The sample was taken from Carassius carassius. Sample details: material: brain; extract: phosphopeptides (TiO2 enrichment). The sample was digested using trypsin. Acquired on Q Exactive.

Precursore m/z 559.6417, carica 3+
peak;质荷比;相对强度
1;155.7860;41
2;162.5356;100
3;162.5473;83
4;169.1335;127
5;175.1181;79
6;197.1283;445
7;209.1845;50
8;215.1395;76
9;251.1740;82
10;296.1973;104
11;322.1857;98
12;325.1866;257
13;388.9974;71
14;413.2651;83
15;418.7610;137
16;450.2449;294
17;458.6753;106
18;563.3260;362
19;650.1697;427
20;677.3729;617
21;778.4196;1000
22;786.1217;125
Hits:
1) ITVPVQNFTNLQFR (confidence 0.99)
Error: -0.8 ppm; Explained intensity: 70%; Cleavages seen: 7 of 13; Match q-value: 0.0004; Order not shown by the fragments: I1-T2, V3-F8
Interpreted peaks:
y6 778.4196
y5 677.3729
b2-18 197.1283
y4 563.3260
y3 450.2449
int PVQ 325.1866
b3-18 296.1973
y2 322.1857
y1 175.1181
b2 215.1395